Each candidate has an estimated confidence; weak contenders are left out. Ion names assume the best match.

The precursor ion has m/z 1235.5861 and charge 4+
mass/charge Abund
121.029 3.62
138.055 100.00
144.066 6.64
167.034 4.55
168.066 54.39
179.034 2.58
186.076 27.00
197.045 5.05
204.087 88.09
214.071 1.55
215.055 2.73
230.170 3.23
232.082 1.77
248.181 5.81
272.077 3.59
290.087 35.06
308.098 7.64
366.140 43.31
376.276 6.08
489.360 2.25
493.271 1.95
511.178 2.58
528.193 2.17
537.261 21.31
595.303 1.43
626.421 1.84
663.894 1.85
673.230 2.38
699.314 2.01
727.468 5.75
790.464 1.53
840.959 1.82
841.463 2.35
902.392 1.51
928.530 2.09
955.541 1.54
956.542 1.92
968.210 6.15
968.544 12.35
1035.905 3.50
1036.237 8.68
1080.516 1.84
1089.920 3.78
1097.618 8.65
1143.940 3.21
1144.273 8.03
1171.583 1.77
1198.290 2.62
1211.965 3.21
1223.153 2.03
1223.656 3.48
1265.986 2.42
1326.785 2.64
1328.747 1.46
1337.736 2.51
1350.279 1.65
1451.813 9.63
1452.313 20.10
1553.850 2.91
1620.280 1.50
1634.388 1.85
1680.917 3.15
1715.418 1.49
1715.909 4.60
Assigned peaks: none made
Plausible peptides: unidentified
Measured neutral mass: 4938.315 Da

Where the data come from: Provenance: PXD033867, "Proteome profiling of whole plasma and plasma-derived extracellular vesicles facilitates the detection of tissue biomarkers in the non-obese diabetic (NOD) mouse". Sample source (organism): Mus musculus. Plasma from pre-diabetic NOD mice (a type 1 diabetes model) was profiled as whole depleted plasma and as plasma-derived extracellular vesicle fractions. The aim was to test whether parallel analysis increases proteome depth and helps find tissue-enriched proteins. Recorded for this sample: strain: NOD; fraction: HiRIEF fraction 01. For digestion, trypsin was used. Instrument = Q Exactive HF; fragmentation = HCD.